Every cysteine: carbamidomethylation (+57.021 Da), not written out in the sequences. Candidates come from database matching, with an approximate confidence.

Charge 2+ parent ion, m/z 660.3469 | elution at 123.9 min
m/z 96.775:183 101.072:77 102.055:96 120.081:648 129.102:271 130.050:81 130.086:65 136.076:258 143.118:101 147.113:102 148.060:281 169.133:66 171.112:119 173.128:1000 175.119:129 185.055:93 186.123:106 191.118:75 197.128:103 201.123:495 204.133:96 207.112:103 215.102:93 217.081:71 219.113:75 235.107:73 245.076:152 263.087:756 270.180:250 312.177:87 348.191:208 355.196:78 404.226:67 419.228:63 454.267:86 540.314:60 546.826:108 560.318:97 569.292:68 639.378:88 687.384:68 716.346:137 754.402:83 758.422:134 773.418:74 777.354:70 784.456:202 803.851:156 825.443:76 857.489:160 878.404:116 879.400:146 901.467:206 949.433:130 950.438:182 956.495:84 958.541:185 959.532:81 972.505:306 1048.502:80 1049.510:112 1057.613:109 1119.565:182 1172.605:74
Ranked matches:
  SIFAGKPVSAVDE (prob. 0.99)
PTMs: none; Theoretical neutral mass: 1318.6769 Da; Precursor mass error: +1.8 ppm; Share of listed intensity explained: 57%; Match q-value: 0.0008; Neutral mass: 1318.679 Da
Fragment annotation:
102.055	Imm-E
120.081	Imm-F
130.050	y1-H2O
143.118	internal AV-CO
148.060	y1
169.133	internal PV-CO
171.112	internal AV
173.128	a2
186.123	internal GK
191.118	internal FA-CO
197.128	internal PV
201.123	b2
215.102	internal VD
219.113	internal FA
245.076	y2-H2O
263.087	y2
348.191	b3
355.196	internal PVSA
404.226	internal FAGK
419.228	b4
454.267	internal PVSAV
569.292	internal PVSAVD
716.346	y7
901.467	y9
958.541	b10
972.505	y10
1119.565	y11

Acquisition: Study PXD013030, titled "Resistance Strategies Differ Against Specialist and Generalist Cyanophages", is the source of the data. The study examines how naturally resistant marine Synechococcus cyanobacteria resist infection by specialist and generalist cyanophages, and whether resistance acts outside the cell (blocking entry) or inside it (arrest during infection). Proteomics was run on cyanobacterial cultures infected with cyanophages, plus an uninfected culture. The protease used was trypsin. Fragmentation: HCD; instrument: Q Exactive.